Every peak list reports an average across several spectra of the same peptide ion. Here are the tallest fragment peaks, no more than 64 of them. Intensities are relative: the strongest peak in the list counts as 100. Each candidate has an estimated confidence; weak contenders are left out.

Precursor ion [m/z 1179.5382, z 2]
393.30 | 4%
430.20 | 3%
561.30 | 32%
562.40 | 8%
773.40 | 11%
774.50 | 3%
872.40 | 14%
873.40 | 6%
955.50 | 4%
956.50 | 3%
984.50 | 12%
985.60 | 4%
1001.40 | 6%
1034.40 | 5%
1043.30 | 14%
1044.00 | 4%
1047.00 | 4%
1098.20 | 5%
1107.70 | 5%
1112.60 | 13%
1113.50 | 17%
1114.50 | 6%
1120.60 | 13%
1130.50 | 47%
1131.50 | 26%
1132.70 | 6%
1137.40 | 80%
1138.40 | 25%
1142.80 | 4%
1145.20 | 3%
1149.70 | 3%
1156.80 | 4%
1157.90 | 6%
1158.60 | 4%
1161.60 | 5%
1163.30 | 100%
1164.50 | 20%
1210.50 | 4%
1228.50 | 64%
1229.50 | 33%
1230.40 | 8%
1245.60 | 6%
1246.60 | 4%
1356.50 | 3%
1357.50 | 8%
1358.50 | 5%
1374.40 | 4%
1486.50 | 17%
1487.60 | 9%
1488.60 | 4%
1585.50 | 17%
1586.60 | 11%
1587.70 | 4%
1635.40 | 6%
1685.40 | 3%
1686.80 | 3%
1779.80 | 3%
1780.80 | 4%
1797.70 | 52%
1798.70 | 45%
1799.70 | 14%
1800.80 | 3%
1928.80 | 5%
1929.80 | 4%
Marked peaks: 561.30 is y5 | 773.40 is y7 +PD | 872.40 is y8 +V | 1001.40 is y9 +E | 1130.50 is y10 +E | 1245.60 is y11 +D | 1928.80 is y18 | 1043.30 is y19++ +R | 1107.70 is y20++ +E | 430.20 is b4 | 984.50 is b10 | 1113.50 is b11 +E | 1228.50 is b12 +D | 1357.50 is b13 +E | 1486.50 is b14 +E | 1585.50 is b15 +V | 1797.70 is b17 +PD | 1112.60 is y10-H2O | 1356.50 is y12-H2O | 1210.50 is b12-H2O | 1779.80 is b17-H2O | 562.40 is y5 isotope | 774.50 is y7 isotope | 873.40 is y8 isotope | 985.60 is b10 isotope | 1114.50 is b11 isotope | 1131.50 is y10 isotope | 1229.50 is b12 isotope | 1246.60 is y11 isotope | 1358.50 is b13 isotope | 1487.60 is b14 isotope | 1586.60 is b15 isotope | 1798.70 is b17 isotope | 1929.80 is y18 isotope
ID: SGERPVTAGEEDEEVPDSIDAR (0.90)
Calculated monoisotopic mass: 2357.0619 Da
Matched intensity: 59%
Order not fixed by the main ion series: S1-G2, P5-E10, P16-D17, S18-R22

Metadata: Species sampled: Rattus norvegicus. The method of fragmentation was CID. Fragment m/z values are accurate only to about 0.5.